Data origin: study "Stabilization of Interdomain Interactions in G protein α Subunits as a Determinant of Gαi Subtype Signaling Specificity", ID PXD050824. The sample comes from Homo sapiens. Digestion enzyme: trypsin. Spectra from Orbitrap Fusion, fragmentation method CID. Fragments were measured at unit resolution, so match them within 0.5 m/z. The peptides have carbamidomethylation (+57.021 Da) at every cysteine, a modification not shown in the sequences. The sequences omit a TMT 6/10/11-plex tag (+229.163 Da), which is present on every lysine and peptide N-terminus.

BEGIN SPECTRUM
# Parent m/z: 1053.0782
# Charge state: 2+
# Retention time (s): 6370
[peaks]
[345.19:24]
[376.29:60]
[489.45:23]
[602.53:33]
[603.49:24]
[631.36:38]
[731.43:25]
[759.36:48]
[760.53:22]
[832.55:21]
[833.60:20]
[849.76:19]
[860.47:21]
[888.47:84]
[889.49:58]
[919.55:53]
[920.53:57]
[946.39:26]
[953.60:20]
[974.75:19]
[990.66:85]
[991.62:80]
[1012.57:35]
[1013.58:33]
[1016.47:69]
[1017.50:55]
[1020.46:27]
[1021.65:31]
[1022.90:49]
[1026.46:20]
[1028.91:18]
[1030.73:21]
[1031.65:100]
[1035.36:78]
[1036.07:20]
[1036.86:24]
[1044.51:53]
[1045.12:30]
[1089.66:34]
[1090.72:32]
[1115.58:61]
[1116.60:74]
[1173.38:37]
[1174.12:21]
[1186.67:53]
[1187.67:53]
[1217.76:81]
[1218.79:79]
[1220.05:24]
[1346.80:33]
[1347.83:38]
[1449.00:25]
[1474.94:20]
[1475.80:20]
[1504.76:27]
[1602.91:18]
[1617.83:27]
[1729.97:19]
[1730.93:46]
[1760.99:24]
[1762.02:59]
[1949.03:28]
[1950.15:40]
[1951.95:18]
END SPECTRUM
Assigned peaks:
* 376.29 = y(1)
* 489.45 = y(2)
* 602.53 = y(3)
* 832.55 = y(5)
* 919.55 = y(6)
* 990.66 = y(7)
* 1089.66 = y(8)
* 1217.76 = y(10)
* 1346.80 = y(11)
* 1474.94 = y(12)
* 1602.91 = y(13)
* 1760.99 = y(15)
* 345.19 = b(1)
* 631.36 = b(4)
* 759.36 = b(5)
* 888.47 = b(6)
* 1016.47 = b(8)
* 1115.58 = b(9)
* 1186.67 = b(10)
* 1729.97 = b(15)
* 860.47 = a(6)
* 731.43 = y(4) or a(5)
* 760.53 = b(5) 13C
* 889.49 = b(6) 13C
* 1017.50 = b(8) 13C
* 1475.80 = y(12) 13C
Top hit: DGTQQEGAVASTELLK
Confidence in the match: 99%
Lower-ranked matches: -
Modified residues: only the fixed ones | Monoisotopic mass: 2104.1418 Da | Error: +0.0 ppm | Explained intensity: 43% | Taxon: Homo sapiens | Observed mass: 2104.142 Da